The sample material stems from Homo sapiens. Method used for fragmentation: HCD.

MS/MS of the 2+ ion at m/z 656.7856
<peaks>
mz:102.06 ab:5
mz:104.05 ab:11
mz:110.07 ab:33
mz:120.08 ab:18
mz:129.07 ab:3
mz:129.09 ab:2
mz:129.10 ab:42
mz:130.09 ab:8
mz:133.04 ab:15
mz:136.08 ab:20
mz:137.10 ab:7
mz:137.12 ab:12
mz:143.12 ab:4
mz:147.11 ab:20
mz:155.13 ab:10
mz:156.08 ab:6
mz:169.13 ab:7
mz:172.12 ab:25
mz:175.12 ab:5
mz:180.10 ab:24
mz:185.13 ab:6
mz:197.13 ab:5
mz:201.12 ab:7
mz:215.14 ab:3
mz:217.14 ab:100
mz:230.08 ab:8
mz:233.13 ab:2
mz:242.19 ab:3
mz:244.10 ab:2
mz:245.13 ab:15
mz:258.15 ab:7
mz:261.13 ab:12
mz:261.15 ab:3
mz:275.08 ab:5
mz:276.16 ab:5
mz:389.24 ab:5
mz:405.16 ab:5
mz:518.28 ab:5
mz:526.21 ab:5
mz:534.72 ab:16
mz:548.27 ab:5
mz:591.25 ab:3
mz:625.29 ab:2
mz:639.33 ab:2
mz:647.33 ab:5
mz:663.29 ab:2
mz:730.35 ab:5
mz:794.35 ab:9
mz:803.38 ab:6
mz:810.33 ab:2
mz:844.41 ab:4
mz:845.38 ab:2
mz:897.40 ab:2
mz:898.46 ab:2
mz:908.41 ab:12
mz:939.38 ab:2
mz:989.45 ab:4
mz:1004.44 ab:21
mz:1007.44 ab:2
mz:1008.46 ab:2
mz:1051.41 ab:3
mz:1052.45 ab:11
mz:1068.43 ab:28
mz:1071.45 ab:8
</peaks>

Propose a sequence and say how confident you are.
MIC[+57.0215]NM[+15.9949]EELEK (prob. 99%)

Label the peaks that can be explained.
147.11 y(1); 276.16 y(2); 389.24 y(3); 518.28 y(4); 647.33 y(5); 794.35 y(6); 908.41 y(7); 1068.43 y(8); 534.72 y(8)++; 245.13 b(2); 405.16 b(3); 129.10 y(1)-H2O; 130.09 y(1)-NH3; 258.15 y(2)-H2O; 844.41 y(7)-CH4SO; 1004.44 y(8)-CH4SO; 1051.41 y(8)-NH3; 526.21 y(8)-NH3++; 217.14 a(2); 275.08 int(C[+57.0215]N); 102.06 immonium E; 104.05 immonium M; 133.04 immonium C(cam)

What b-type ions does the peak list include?
b2 and b3.

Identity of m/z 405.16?
What appears at m/z 405.16 is b(3), namely the first 3 residues (MIC), charge 1+.

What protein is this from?
Importin-9 (IPO9, Q96P70), residues 221 to 230.

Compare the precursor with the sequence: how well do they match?
The theoretical m/z is 656.7827, which gives an error of +4.4 ppm.